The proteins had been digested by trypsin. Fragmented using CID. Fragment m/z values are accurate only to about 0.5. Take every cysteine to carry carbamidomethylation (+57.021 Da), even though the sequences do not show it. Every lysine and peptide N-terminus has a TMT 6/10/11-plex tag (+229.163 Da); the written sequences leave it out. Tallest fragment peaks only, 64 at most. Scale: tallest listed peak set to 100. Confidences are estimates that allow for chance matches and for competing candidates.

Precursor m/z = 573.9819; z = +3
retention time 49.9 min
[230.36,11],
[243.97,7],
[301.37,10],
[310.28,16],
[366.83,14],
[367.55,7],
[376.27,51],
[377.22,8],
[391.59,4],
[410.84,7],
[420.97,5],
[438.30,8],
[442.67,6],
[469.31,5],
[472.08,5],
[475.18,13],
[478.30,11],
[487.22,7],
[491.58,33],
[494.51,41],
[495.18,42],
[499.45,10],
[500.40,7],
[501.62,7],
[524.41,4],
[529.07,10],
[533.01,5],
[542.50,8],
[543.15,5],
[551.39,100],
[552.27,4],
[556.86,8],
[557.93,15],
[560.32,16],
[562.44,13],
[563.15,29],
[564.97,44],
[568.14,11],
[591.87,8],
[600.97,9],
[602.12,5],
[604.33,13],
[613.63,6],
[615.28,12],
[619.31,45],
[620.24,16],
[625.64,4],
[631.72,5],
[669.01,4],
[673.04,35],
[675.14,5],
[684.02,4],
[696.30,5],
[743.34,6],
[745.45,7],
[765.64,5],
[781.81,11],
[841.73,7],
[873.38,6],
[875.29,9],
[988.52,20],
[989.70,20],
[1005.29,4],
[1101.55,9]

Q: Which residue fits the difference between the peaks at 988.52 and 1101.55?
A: The separation is 113.03, consistent with leucine or isoleucine (L/I) at residue mass 113.08.

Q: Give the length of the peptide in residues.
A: Length: 10 residues.

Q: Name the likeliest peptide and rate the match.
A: CELDQLLQDK 99%

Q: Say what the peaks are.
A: 551.39 -> b7^2, 376.27 -> y1, 619.31 -> y3, 495.18 -> b6^2, 673.04 -> b9^2, 491.58 -> y2, 988.52 -> b6, 620.24 -> y3+i, 310.28 -> y3^2, 366.83 -> y4^2, 604.33 -> a3, 615.28 -> b8^2, 478.30 -> y6-18^2, 568.14 -> parent-18^3, 875.29 -> b5, 1101.55 -> b7, 377.22 -> y1+i, 438.30 -> b5^2, 487.22 -> y6^2

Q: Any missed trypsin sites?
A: None present.

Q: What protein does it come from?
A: Putative ATP-dependent RNA helicase DHX57 (DHX57, Q6P158), residues 1349 to 1358.